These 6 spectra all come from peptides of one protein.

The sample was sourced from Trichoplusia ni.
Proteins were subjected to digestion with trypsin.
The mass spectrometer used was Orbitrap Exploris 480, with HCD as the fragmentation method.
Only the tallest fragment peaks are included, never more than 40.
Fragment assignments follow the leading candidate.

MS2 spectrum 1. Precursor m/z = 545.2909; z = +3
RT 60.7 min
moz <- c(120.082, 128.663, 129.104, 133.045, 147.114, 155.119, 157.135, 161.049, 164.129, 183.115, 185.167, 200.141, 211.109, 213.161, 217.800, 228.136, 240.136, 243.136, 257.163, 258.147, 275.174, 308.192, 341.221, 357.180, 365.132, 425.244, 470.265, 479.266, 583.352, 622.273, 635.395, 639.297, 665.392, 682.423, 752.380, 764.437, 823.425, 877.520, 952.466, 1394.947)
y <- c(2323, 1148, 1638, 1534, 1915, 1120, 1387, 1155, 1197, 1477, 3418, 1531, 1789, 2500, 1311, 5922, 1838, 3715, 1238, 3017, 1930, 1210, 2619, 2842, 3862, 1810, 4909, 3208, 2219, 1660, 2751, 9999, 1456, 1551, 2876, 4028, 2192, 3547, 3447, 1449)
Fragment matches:
- y1 +K, 147.114
- y2 +Q, 275.174
- y4 +GF, 479.266
- y4^2, 240.136
- y5 +C[Carbamidomethyl], 639.297
- y6 +L, 752.380
- y7 +A, 823.425
- y8 +E, 952.466
- b2 +LN, 228.136
- b3 +I, 341.221
- b4 +E, 470.265
- b5 +L, 583.352
- b6 +V, 682.423
- y1-H2O, 129.104
- y2-H2O, 257.163
- y2-NH3, 258.147
- y5-NH3, 622.273
- b2-NH3, 211.109
- b6-NH3, 665.392
- a2, 200.141
- internal LV-CO, 185.167
- internal LV, 213.161
- internal IE, 243.136
- internal NIE, 357.180
- internal C[Carbamidomethyl]GF, 365.132
- imm. F, 120.082
- imm. C(cam), 133.045
Match: LNIELVEALC[Carbamidomethyl]GFQK - 99%

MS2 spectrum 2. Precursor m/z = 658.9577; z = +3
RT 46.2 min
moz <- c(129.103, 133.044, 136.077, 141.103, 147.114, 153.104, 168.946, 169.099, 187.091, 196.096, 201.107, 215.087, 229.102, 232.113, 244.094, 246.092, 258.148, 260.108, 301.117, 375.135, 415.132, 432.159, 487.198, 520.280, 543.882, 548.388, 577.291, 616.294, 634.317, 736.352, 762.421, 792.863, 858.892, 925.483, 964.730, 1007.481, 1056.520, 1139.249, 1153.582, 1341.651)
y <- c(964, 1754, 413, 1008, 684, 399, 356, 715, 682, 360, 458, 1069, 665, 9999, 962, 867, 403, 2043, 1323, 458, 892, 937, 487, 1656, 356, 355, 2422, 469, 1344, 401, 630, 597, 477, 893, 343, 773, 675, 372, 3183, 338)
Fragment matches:
- y1 +K, 147.114
- y4 +PFE, 520.280
- y5 +N, 634.317
- y6 +K, 762.421
- y7 +Y, 925.483
- y8 +M, 1056.520
- y9 +P, 1153.582
- y9^2, 577.291
- y11 +GM, 1341.651
- y13^2 +NE, 792.863
- b2 +C[Carbamidomethyl]V, 260.108
- y1-H2O, 129.103
- y2-H2O, 258.148
- a1, 133.044
- a2, 232.113
- internal MP-CO, 201.107
- internal MP, 229.102
- internal NE, 244.094
- internal MN, 246.092
- internal NEG, 301.117
- internal MNE, 375.135
- internal MNEG, 432.159
- imm. Y, 136.077
Match: C[Carbamidomethyl]VMNEGMPMYKNPFEK - 99%

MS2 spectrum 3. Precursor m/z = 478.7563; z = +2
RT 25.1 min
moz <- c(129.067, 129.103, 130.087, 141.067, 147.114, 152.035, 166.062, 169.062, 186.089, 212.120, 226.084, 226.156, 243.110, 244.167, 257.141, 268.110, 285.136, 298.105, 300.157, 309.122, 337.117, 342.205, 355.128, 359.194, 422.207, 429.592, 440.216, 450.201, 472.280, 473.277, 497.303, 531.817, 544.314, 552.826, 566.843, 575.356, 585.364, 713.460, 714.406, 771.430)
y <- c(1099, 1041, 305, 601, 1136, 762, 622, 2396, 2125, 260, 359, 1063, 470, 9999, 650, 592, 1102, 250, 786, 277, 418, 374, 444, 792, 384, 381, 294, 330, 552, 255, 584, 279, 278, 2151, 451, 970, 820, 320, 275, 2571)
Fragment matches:
- y1 +K, 147.114
- y2 +P, 244.167
- y3 +D, 359.194
- y4 +I, 472.280
- y5 +I, 585.364
- y6 +E, 714.406
- y7 +G, 771.430
- b2 +GQ, 186.089
- b3 +G, 243.110
- y1-H2O, 129.103
- y1-NH3, 130.087
- y2-H2O, 226.156
- b2-NH3, 169.062
- b3-NH3, 226.084
- b4-NH3, 355.128
- internal GEI, 300.157
- internal IID, 342.205
Match: GQGEIIDPK - 99%

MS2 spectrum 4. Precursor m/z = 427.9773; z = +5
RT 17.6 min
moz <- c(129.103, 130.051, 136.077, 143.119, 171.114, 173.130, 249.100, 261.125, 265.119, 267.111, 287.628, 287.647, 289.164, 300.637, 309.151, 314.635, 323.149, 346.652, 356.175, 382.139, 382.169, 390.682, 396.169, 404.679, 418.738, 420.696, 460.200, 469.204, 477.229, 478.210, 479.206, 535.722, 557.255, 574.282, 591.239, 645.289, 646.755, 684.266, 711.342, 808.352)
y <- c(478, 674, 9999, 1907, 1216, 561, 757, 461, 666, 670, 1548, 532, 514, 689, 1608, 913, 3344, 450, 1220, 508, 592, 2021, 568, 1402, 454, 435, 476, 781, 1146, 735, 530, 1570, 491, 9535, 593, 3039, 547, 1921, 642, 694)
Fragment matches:
- y2 +NR, 289.164
- y4 +GM, 477.229
- y5 +P, 574.282
- y5^2, 287.647
- y6 +H, 711.342
- y6^2, 356.175
- y7^2 +E, 420.696
- y8^2 +D, 478.210
- y9^2 +D, 535.722
- b6^2, 287.628
- b7 +A, 645.289
- b7^2, 323.149
- b8 +Y, 808.352
- b8^2, 404.679
- b9^2 +E, 469.204
- b11^2 +ED, 591.239
- y5-NH3, 557.255
- b7-NH3^2, 314.635
- b8-NH3^2, 396.169
- internal EH-H2O, 249.100
- internal EH, 267.111
- internal DEH, 382.139
- imm. Y, 136.077
Match: GAHHGNAYEEDDEHPGMNR - 99%

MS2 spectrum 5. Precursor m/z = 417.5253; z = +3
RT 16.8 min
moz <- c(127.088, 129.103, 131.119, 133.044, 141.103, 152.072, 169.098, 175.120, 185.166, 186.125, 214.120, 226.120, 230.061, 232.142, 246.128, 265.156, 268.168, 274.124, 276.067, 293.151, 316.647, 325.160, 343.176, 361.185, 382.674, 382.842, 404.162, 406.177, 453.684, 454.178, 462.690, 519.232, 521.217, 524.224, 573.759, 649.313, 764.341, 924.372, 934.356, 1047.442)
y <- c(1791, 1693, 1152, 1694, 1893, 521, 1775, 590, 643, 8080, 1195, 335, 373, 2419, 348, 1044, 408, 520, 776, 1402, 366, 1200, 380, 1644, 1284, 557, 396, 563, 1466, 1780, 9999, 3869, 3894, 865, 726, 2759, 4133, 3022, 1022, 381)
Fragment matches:
- y1 +R, 175.120
- y2 +G, 232.142
- y3 +E, 361.185
- y4 +C[Carbamidomethyl], 521.217
- y5 +K, 649.313
- y5^2, 325.160
- y6 +D, 764.341
- y6^2, 382.674
- y7 +C[Carbamidomethyl], 924.372
- y7^2, 462.690
- y8^2 +I, 519.232
- b2 +NV, 214.120
- y3-H2O, 343.176
- y5-NH3^2, 316.647
- y7-H2O^2, 453.684
- y7-NH3^2, 454.178
- a2, 186.125
- internal IC[Carbamidomethyl]-CO, 246.128
- internal IC[Carbamidomethyl], 274.124
- internal C[Carbamidomethyl]D, 276.067
- internal C[Carbamidomethyl]DK, 404.162
- imm. C(cam), 133.044
Match: NVIC[Carbamidomethyl]DKC[Carbamidomethyl]EGR - 99%

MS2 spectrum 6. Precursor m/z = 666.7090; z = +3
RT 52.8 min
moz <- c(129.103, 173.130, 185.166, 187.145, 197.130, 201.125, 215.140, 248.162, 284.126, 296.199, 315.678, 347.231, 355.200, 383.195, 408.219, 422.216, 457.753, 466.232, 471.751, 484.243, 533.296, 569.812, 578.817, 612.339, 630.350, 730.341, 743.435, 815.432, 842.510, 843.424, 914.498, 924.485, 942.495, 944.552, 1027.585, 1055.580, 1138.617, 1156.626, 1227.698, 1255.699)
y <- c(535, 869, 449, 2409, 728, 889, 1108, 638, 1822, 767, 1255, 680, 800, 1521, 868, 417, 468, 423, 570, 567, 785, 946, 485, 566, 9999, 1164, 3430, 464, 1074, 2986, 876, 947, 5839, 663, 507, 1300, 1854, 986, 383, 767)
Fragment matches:
- y2 +TK, 248.162
- y3 +V, 347.231
- y5 +GE, 533.296
- y6 +P, 630.350
- y6^2, 315.678
- y7 +L, 743.435
- y8 +V, 842.510
- b2 +TL, 215.140
- b6, 730.341
- b7 +I, 843.424
- b7^2, 422.216
- b8 +V, 942.495
- b8^2, 471.751
- b9 +I, 1055.580
- b10 +T, 1156.626
- b10^2, 578.817
- b11 +V, 1255.699
- y1-H2O, 129.103
- y6-H2O, 612.339
- b2-H2O, 197.130
- b8-H2O, 924.485
- b10-H2O, 1138.617
- b10-H2O^2, 569.812
- a2, 187.145
- a7, 815.432
- a8, 914.498
- a9, 1027.585
- a11, 1227.698
- internal TV-CO, 173.130
- internal TV, 201.125
- internal PGE, 284.126
- internal PGEV, 383.195
- internal PGEVT, 484.243
Match: TLDERDIVITVLPGEVTK - 99%

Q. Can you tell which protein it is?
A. DnaJ homolog subfamily A member 1 (LOC113500490, A0A7E5W8U8).

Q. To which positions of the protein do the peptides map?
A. NVICDKCEGR (137-146), GQGEIIDPK (188-196), LNIELVEALCGFQK (268-281), TLDERDIVITVLPGEVTK (285-302), CVMNEGMPMYKNPFEK (308-323), GAHHGNAYEEDDEHPGMNR (380-398).

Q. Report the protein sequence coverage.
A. The peptides include 86 of the 404 residues of the protein (21%).